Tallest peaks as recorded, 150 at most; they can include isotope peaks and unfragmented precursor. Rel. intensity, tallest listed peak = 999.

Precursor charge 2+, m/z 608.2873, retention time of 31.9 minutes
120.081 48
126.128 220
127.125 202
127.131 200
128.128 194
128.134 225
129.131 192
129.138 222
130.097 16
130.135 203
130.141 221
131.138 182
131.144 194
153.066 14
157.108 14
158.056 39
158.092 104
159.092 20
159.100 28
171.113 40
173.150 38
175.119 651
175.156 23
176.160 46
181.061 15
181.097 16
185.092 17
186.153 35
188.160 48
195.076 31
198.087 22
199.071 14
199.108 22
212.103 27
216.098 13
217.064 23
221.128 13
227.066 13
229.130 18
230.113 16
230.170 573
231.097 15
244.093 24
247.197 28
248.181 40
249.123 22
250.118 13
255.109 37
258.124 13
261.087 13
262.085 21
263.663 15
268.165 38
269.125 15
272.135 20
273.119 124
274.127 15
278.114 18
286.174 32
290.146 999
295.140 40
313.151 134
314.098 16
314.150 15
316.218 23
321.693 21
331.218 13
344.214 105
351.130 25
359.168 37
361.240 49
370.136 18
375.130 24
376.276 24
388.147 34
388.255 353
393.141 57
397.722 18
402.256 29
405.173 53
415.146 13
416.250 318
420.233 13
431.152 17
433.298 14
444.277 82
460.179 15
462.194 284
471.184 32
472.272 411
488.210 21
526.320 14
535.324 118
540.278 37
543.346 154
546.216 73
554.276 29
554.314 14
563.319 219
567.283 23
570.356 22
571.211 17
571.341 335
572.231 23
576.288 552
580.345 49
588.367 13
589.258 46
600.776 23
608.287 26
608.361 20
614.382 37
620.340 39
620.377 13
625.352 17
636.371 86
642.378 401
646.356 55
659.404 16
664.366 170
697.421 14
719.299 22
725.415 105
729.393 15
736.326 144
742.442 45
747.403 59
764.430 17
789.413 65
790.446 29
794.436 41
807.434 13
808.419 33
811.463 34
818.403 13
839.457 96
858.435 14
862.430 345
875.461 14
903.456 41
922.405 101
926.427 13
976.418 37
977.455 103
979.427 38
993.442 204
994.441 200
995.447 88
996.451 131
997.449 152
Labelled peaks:
290.146	y2
175.119	y1
230.170	cleaved tag
576.288	precursor-CH4SO^2
388.255	a1
862.430	b5-CH4SO
416.250	b1
128.134	tag reporter
129.138	tag reporter
130.141	tag reporter
126.128	tag reporter
563.319	b2
130.135	tag reporter
127.125	tag reporter
127.131	tag reporter
128.128	tag reporter
131.144	tag reporter
129.131	tag reporter
131.138	tag reporter
664.366	b3
736.326	y6-CH4SO
273.119	y2-NH3
535.324	a2
158.092	y1-NH3
977.455	b6-CH4SO
636.371	a3
747.403	b4-CH4SO
646.356	b3-H2O
405.173	y3
120.081	imm(F)
589.258	y5-CH4SO
388.147	y3-NH3
608.287	precursor^2
488.210	y4-CH4SO
159.092	imm(W)
272.135	y2-H2O
157.108	y1-H2O
926.427	b5
Sequence: [TMT6plex]-WFTM[Oxidation]DDR [0.99]
Modified residues: a TMT 6/10/11-plex tag on the N-terminus and oxidation on M4 | Theoretical neutral mass: 1214.5593 Da | Mass error: +0.6 ppm | Intensity explained: 58% | Cleavages seen: 6 of 6 | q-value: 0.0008

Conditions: Taxon: Rattus norvegicus. Conditions of this sample: material: whole brain. Proteolysis: trypsin. Run on Orbitrap Fusion, fragmented with HCD.